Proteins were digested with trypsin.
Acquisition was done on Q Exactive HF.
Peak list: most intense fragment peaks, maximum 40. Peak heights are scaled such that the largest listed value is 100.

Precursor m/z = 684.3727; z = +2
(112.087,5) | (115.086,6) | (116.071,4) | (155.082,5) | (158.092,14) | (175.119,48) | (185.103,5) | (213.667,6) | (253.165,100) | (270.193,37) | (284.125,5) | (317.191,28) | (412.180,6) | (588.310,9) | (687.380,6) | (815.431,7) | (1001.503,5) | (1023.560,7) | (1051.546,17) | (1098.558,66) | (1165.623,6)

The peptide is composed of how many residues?
13 residues.

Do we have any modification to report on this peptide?
The answer is no.

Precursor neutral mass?
Take the m/z, subtract 1.00728, multiply what remains by 2, and you get 1366.731 Da.

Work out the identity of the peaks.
{"b2-NH3": 253.165, "y11": 1098.558, "y1": 175.119, "b2": 270.193, "y3": 317.191, "b10": 1051.546, "y1-NH3": 158.092, "y6": 588.310, "y8": 815.431, "a10": 1023.560, "y7": 687.380, "int. PGEQ": 412.180, "Imm-R-NH3": 112.087, "int. PGE": 284.125, "y10": 1001.503, "int. PG": 155.082}

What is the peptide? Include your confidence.
LRPGEQVAAEAAR - 99%

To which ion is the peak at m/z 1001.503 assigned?
m/z 1001.503, ion y10, the last 10 residues (GEQVAAEAAR), charge 1+.

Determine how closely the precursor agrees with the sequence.
The error is -0.6 ppm relative to the theoretical m/z of 684.3731.